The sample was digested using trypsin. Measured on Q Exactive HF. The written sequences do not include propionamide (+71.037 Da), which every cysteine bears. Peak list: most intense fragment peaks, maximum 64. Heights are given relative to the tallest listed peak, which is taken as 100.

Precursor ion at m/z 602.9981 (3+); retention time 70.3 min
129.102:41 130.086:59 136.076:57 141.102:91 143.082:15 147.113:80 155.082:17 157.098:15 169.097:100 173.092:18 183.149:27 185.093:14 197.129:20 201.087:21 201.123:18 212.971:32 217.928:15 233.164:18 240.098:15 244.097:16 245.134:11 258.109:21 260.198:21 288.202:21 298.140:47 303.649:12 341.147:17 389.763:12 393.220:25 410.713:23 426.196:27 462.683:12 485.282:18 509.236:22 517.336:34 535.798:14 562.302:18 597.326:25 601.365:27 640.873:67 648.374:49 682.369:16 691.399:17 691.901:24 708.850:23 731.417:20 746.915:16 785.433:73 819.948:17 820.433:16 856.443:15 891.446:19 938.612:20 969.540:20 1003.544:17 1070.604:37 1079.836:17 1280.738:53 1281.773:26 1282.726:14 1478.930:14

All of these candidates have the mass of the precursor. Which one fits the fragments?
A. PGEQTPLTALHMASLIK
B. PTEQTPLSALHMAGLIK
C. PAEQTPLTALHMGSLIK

Option C.

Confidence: very high, 99%
What each peak is: 129.10 -> y1-H2O, 130.09 -> y1-NH3, 141.10 -> a2, 147.11 -> y1, 155.08 -> int. TA-H2O, 169.10 -> b2, 173.09 -> int. TA, 201.09 -> int. AE, 201.12 -> int. SL, 240.10 -> int. EQ-H2O, 258.11 -> int. EQ, 260.20 -> y2, 298.14 -> b3, 393.22 -> y7^2+, 426.20 -> b4, 485.28 -> y9^2+, 509.24 -> b5-H2O, 517.34 -> y5, 535.80 -> y10^2+, 597.33 -> parent-NH3^3+, 640.87 -> y12^2+, 648.37 -> y6, 691.40 -> y13^2+, 691.90 -> y13^2+ M+1, 708.85 -> b14-H2O^2+, 746.92 -> y14-NH3^2+, 785.43 -> y7, 819.95 -> y15^2+, 891.45 -> b9-H2O, 1070.60 -> y10, 1280.74 -> y12